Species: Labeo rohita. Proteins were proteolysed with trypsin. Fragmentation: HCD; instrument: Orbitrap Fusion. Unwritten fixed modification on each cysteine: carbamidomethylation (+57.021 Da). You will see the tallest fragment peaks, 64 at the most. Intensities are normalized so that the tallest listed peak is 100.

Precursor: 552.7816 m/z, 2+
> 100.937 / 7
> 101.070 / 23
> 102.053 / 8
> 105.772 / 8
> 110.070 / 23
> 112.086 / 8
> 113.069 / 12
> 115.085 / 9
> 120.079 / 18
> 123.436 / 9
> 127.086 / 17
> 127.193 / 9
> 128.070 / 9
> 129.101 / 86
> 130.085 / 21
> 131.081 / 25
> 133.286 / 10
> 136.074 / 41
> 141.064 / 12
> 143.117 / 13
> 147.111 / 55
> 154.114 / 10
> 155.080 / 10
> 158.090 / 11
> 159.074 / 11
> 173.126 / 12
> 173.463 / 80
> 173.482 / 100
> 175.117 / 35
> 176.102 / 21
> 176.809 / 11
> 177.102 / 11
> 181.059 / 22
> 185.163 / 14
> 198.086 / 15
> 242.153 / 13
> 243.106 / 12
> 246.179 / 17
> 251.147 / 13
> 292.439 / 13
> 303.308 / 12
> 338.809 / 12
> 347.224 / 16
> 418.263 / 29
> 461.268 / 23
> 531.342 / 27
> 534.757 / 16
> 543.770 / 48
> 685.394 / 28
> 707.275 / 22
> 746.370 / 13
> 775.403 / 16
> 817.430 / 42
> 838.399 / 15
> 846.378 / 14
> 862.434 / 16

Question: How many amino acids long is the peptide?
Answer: Residues: 10.

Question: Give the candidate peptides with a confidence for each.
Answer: QNSDELATVK (high)

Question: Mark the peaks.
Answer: 147.111 y1; 246.179 y2; 347.224 y3; 418.263 y4; 531.342 y5; 775.403 y7; 862.434 y8; 243.106 b2; 129.101 y1-18; 130.085 y1-17; 101.070 a1; 543.770 precursor-18^2; 102.053 E immonium

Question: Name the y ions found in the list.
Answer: y1, y2, y3, y4, y5, y7 and y8.

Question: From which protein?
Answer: Spectrin beta non-erythrocytic 5 (ROHU_007267, A0A498MEI2), residues 2419 to 2428 (other genes whose proteins hold it: 2).